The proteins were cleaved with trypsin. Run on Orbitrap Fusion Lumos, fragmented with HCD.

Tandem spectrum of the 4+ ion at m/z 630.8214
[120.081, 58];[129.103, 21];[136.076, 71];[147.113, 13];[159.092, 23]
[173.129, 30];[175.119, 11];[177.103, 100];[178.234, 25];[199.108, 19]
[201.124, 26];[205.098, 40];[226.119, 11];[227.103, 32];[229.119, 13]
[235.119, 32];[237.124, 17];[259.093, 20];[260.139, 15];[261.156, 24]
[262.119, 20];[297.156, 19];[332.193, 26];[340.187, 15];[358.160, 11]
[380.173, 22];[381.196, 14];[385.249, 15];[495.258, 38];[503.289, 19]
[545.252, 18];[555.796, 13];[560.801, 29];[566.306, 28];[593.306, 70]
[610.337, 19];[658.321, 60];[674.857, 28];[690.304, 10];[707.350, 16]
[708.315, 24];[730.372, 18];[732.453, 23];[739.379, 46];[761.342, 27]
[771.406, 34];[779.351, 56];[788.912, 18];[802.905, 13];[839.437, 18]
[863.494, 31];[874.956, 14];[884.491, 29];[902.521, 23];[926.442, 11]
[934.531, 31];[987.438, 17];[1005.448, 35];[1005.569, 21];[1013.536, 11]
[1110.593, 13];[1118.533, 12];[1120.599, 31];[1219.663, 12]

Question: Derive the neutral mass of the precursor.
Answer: 2519.256 Da, which is the difference m/z − 1.00728 multiplied by 4.

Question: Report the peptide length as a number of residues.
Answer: 23 residues.

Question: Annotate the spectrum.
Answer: 385.249 [y3 +PHK[Label:2H(4)]], 732.453 [y6 +NAR[Label:13C(6)]], 863.494 [y7 +M], 934.531 [y8 +A], 1005.569 [y9 +A], 503.289 [y9²⁺], 1120.599 [y10 +D], 560.801 [y10²⁺], 1219.663 [y11 +V], 610.337 [y11²⁺], 674.857 [y12²⁺ +E], 739.379 [y13²⁺ +E], 788.912 [y14²⁺ +V], 839.437 [y15²⁺ +T], 874.956 [y16²⁺ +A], 205.098 [b2 +GF], 262.119 [b3 +G], 730.372 [y13-H2O²⁺], 926.442 [b9-H2O], 177.103 [a2], 173.129 [internal VT-CO], 201.124 [internal VT], 229.119 [internal VE], 235.119 [internal PH], 259.093 [internal EE], 358.160 [internal VEE], 120.081 [imm. F], 136.076 [imm. Y]

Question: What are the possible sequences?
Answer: {"GFGFVTYATVEEVDAAMNAR[Label:13C(6)]PHK[Label:2H(4)]": "99%"}

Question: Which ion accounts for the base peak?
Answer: That peak, m/z 177.103, is a2: the first 2 residues (GF), charge 1+, minus CO.

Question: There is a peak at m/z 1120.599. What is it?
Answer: Ion y10 is the peak at m/z 1120.599: the last 10 residues (DAAMNARPHK), charge 1+.

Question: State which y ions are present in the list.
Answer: y3, y6, y7, y8, y9, y10, y11, y12, y13, y14, y15 and y16.

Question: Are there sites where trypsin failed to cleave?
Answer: None.